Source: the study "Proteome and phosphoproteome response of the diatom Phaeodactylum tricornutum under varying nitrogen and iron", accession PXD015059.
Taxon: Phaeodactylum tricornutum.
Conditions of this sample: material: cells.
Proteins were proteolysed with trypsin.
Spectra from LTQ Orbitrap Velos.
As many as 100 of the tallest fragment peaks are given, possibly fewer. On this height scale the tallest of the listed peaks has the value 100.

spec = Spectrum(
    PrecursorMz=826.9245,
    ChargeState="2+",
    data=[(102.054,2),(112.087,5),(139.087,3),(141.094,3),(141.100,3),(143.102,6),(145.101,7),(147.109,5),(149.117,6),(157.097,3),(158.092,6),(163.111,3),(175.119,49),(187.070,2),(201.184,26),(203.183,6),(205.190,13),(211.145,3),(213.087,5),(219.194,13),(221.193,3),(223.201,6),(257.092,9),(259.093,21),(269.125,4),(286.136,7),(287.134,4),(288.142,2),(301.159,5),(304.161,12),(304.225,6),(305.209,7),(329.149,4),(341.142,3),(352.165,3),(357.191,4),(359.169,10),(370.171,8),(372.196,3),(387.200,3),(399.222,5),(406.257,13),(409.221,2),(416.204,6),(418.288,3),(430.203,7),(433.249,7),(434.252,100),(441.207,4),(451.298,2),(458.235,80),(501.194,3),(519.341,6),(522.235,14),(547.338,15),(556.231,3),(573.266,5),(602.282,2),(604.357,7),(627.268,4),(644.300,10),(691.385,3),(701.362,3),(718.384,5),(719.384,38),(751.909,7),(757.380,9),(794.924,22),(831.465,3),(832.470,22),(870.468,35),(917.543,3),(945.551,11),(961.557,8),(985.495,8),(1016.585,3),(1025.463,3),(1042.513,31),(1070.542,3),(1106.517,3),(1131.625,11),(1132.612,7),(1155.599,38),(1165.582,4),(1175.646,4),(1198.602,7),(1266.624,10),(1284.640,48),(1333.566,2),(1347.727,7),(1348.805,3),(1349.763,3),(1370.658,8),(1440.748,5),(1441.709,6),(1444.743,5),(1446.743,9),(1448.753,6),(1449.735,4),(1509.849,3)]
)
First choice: (+304.21)-EIGDLIADAM(+15.99)ER (0.99)
Modifications: an iTRAQ 8-plex tag on the N-terminus and oxidation on M10
Calculated mass: 1651.8394 Da
Precursor error: -3.0 ppm
Explained intensity: 56%
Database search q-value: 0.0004
Measured neutral mass: 1651.834 Da
Stretches of unproven order: A9-M10
Marked peaks: 102.054 (imm E), 112.087 (imm R-NH3), 158.092 (y1-NH3), 175.119 (y1), 287.134 (y2-NH3), 304.161 (y2), 387.200 (y3-CH4SO), 399.222 (internal-IGDL), 406.257 (a1), 434.252 (b1), 458.235 (y4-CH4SO), 519.341 (a2), 522.235 (y4), 547.338 (b2), 604.357 (b3), 644.300 (y6-CH4SO), 719.384 (b4), 757.380 (y7-CH4SO), 794.924 (p-CH4SO^2+), 832.470 (b5), 870.468 (y8-CH4SO), 945.551 (b6), 985.495 (y9-CH4SO), 1016.585 (b7), 1042.513 (y10-CH4SO), 1106.517 (y10), 1131.625 (b8), 1155.599 (y11-CH4SO)